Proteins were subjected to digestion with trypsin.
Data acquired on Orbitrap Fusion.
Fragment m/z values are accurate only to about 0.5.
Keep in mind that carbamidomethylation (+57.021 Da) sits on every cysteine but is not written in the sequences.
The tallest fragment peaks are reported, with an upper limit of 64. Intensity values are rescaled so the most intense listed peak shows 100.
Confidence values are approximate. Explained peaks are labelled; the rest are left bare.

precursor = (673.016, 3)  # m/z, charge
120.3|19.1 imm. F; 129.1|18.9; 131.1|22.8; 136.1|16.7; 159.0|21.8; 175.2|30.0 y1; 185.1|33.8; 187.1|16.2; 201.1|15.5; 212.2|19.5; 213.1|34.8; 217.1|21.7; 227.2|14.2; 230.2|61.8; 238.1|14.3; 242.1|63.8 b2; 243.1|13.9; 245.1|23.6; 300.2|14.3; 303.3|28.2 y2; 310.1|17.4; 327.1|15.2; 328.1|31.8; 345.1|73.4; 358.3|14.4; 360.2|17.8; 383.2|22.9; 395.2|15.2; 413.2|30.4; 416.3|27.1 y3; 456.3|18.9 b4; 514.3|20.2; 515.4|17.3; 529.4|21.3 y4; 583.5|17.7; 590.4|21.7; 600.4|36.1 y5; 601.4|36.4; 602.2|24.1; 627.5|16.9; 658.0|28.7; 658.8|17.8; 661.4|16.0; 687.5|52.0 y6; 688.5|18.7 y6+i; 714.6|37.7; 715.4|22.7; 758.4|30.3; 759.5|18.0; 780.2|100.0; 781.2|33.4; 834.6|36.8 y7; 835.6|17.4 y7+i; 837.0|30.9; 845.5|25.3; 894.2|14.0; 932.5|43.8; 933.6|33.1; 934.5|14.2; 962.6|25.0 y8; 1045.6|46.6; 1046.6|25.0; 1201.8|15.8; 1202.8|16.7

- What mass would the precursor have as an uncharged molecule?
  2016.026 Da, the result of (m/z minus 1.00728) times 3.

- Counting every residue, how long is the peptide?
  The peptide has 18 residues.

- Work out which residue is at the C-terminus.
  R, arginine.

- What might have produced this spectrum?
  LQITPDSNGEQFSALIQR [secure, 99%]

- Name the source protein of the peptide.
  HECT-type E3 ubiquitin transferase (Nedd4l, A0A0G2JUY1), residues 581 to 598.

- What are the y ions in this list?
  y1, y2, y3, y4, y5, y6, y7 and y8.

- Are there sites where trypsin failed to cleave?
  Zero.